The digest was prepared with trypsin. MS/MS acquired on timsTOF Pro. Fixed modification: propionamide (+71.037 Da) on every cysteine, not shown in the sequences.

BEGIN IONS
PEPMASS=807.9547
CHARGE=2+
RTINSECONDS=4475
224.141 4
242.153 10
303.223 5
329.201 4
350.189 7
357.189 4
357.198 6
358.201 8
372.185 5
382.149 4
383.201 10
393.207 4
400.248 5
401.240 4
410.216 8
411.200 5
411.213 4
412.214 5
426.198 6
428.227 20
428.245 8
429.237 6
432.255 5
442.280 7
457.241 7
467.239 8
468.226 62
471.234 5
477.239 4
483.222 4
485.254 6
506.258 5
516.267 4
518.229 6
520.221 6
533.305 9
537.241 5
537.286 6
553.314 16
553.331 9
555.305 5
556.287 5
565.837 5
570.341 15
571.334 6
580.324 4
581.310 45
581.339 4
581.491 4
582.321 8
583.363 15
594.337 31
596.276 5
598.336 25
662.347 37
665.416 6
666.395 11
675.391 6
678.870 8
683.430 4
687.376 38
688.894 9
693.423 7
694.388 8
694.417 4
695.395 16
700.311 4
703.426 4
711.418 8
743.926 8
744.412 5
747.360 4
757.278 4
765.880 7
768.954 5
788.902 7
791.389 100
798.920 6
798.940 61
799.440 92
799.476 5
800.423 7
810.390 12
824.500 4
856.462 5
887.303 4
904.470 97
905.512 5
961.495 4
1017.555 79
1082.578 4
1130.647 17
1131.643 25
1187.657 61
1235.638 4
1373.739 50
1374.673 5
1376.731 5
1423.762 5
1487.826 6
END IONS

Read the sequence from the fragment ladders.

The precursor m/z of 807.9547 at charge 2+ translates to a neutral mass of 1613.895 Da.

y-ion series, C-terminus onward, starting at 19.018 (water plus a proton):
y(n) 432.255: +413.237 = a gap that this step does not resolve
y(n) 533.305: +101.050 = T
y(n) 662.347: +129.042 = E
y(n) 791.389: +129.042 = E
y(n) 904.470: +113.081 = L/I
y(n) 1017.555: +113.085 = L/I
y(n) 1130.647: +113.092 = L/I
y(n) 1187.657: +57.010 = G
y(n) 1373.739: +186.082 = W
Intact peptide (MH+) less the final y ion: 241.16 = a gap that may be K + L/I (this step gives no order)

The b ladder begins at 1.007 (a proton) and is read from the N-terminus:
b2 242.153: +241.146 = a gap that may be L/I + Q (this step gives no order)
b3 428.227: +186.074 = W
b4 485.254: +57.027 = G
b5 598.336: +113.082 = L/I
b6 711.418: +113.082 = L/I
b7 824.500: +113.082 = L/I
b9 1082.578: +258.078 = a mass that would fit E + E

So far the sequence reads {241.146}WGLLLEET{413.237}, with masses in place of the unread parts. Mass does not tell L from I, so L stands for either.

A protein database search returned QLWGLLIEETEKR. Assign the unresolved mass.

The gap of 241.146 is QL, calculated 241.143.
The gap of 413.237 is EKR, calculated 413.239.
Total: 1613.878 Da calculated, 1613.895 Da from the precursor.

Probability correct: 99%
Peak assignments:
m/z 224.141: b2-H2O
m/z 242.153: b2
m/z 357.189: int(LWG)
m/z 410.216: b3-H2O
m/z 411.200: b3-NH3
m/z 428.227: b3
m/z 432.255: y3
m/z 467.239: b4-H2O
m/z 468.226: b4-NH3
m/z 485.254: b4
m/z 533.305: y4
m/z 570.341: a5
m/z 580.324: b5-H2O
m/z 581.310: b5-NH3
m/z 594.337: y10++
m/z 598.336: b5
m/z 662.347: y5
m/z 678.870: y11-NH3++
m/z 687.376: y11++
m/z 694.388: b6-NH3
m/z 711.418: b6
m/z 743.926: y12++
m/z 791.389: y6
m/z 798.940: p-H2O++
m/z 799.440: p-NH3++
m/z 824.500: b7
m/z 904.470: y7
m/z 1017.555: y8
m/z 1082.578: b9
m/z 1130.647: y9
m/z 1187.657: y10
m/z 1373.739: y11
m/z 1423.762: b12-NH3